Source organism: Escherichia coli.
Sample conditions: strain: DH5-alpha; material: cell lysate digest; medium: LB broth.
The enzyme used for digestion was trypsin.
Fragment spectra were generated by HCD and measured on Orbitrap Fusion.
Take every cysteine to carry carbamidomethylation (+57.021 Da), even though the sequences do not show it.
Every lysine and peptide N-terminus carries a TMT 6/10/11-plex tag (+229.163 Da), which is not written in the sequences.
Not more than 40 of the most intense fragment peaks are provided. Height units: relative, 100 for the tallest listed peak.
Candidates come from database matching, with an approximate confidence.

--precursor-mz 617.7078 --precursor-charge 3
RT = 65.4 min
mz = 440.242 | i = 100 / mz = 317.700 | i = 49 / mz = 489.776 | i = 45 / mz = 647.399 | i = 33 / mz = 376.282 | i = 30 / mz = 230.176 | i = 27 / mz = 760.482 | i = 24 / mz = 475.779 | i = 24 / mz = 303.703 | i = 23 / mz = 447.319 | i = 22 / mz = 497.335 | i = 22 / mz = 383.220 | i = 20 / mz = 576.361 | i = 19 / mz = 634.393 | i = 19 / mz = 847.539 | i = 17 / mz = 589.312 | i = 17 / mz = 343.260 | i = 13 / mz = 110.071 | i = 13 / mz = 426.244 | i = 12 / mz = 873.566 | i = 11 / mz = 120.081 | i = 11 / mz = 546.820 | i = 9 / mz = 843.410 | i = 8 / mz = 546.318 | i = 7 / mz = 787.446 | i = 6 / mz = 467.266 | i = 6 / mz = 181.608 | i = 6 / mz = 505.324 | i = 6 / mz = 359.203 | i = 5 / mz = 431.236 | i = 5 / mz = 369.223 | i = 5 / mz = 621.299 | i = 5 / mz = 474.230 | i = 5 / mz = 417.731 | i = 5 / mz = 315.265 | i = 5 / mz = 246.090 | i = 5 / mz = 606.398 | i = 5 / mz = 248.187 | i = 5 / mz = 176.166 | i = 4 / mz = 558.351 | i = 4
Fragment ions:
y1 +K	376.282
y2 +A	447.319
y3 +E	576.361
y4 +A	647.399
y5 +L	760.482
y6 +L	873.566
b1 +L	343.260
b3 +PG	497.335
b4 +H	634.393
b4(2+)	317.700
b5(2+) +M	383.220
b6(2+) +N	440.242
b7(2+) +V	489.776
b8(2+) +L	546.318
y3-H2O	558.351
b6-H2O(2+)	431.236
a1	315.265
a4	606.398
Imm-H	110.071
b8(2+) isotope	546.820
Peptide matches: {"LPGHMNVLLAEAK": "99%"}
Modifications: only the fixed ones | Theoretical neutral mass: 1850.0854 Da | Precursor mass error: +8.7 ppm | Bond coverage: 11 of 12 | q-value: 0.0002 | Protein match: NAD(P) transhydrogenase subunit beta (pntB, P0AB69) | Position in protein: 351-363 | Species: Escherichia coli | Order not fixed by the main ion series: P2-G3